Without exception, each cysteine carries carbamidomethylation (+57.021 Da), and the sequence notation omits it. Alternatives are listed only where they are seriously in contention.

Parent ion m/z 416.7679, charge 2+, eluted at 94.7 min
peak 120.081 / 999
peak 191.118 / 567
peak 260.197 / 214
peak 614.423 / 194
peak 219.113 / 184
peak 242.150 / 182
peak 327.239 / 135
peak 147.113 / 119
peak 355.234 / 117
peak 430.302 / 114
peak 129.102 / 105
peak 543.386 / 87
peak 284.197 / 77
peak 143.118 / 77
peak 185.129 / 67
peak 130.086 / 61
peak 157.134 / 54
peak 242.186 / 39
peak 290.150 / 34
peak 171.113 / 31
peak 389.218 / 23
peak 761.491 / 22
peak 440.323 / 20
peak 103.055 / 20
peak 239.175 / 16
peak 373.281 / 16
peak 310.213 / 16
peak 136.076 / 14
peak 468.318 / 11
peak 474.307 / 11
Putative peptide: AFALGILK [0.99]
PTMs: none | Molecular formula: C41H69N9O9 | Precursor error: -0.7 ppm | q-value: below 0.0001 | Source protein: N-alpha-acetyltransferase 35, NatC auxiliary subunit (Naa35, Q6PHQ8) | Organism: Mus musculus | Neutral mass: 831.521 Da | Order not fixed by the main ion series: none
Matched peaks:
peak 120.081 / 999 = imm F
peak 191.118 / 567 = a2
peak 260.197 / 214 = y2
peak 614.423 / 194 = y6
peak 219.113 / 184 = b2
peak 242.150 / 182 = int ALG
peak 327.239 / 135 = ?
peak 147.113 / 119 = y1
peak 355.234 / 117 = int ALGI
peak 430.302 / 114 = y4
peak 129.102 / 105 = y1-H2O
peak 543.386 / 87 = y5
peak 284.197 / 77 = int LGI
peak 143.118 / 77 = int LG-CO
peak 185.129 / 67 = int AL
peak 130.086 / 61 = y1-NH3
peak 157.134 / 54 = int AL-CO
peak 242.186 / 39 = y2-H2O
peak 290.150 / 34 = b3
peak 171.113 / 31 = int LG
peak 389.218 / 23 = int FALG
peak 761.491 / 22 = y7
peak 440.323 / 20 = ?
peak 103.055 / 20 = ?
peak 239.175 / 16 = ?
peak 373.281 / 16 = y3
peak 310.213 / 16 = ?
peak 136.076 / 14 = ?
peak 468.318 / 11 = ?
peak 474.307 / 11 = ?

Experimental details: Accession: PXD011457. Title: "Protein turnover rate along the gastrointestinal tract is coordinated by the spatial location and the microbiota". Species sampled: Mus musculus. Recorded for this sample: fraction: SAX fraction pH 11. Proteins were subjected to digestion with trypsin. Dissociation method: HCD.